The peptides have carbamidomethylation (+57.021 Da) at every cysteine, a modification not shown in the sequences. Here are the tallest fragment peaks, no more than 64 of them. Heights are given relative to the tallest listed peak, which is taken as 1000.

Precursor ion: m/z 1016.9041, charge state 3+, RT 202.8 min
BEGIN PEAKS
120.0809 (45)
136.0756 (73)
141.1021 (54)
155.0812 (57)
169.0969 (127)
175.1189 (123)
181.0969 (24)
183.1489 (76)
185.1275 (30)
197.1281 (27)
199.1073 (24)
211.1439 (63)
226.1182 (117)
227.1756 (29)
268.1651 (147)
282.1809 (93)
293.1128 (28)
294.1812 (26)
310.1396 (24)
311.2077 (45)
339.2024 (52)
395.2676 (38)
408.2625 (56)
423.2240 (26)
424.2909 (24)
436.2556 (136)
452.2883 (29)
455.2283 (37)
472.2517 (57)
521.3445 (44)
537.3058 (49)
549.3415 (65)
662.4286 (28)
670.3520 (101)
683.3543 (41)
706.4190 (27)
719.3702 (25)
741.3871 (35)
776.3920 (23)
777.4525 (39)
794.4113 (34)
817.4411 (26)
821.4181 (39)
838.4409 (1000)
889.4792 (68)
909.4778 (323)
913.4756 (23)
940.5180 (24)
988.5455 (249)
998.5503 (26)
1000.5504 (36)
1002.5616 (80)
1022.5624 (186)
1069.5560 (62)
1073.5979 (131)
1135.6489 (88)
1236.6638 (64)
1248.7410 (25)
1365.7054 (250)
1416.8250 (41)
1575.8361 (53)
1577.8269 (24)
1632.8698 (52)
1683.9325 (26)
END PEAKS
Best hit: APQPPDLGLLAYEPLGPALLLAPAPTPAER
Probability correct: 90%
Modifications: none
Monoisotopic mass: 3047.6696 Da
Protein: Zinc finger protein 219 (ZNF219, Q9P2Y4)
Protein positions: 343-372
Protein's organism: Homo sapiens
Fragment matches: 136.0756 [imm Y]; 141.1021 [a2]; 155.0812 [internal GP]; 169.0969 [b2]; 175.1189 [y1]; 181.0969 [internal PT-H2O]; 183.1489 [internal PL-CO]; 185.1275 [internal LA]; 199.1073 [internal PT]; 211.1439 [internal PL]; 226.1182 [internal PQ]; 227.1756 [internal LL]; 268.1651 [internal PLG]; 282.1809 [internal PAL]; 293.1128 [internal YE]; 310.1396 [internal PPD]; 339.2024 [internal LGPA]; 395.2676 [internal PALL]; 423.2240 [internal PPDL]; 436.2556 [internal PLGPA]; 455.2283 [y4-NH3]; 472.2517 [y4]; 549.3415 [internal PLGPAL]; 670.3520 [y6]; 719.3702 [b7]; 741.3871 [y7]; 776.3920 [b8]; 821.4181 [y8-NH3]; 838.4409 [y8]; 889.4792 [b9]; 909.4778 [y9]; 988.5455 [y19++]; 1002.5616 [b10]; 1022.5624 [y10]; 1073.5979 [b11]; 1135.6489 [y11]; 1236.6638 [b12]; 1248.7410 [y12]; 1365.7054 [b13]; 1416.8250 [y14]; 1575.8361 [b15]; 1632.8698 [b16]

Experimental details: The sample derives from Homo sapiens. Recorded for this sample: material: breast tumour tissue (FFPE) spiked with super-SILAC mix. For digestion, trypsin was used. The data were collected using HCD fragmentation.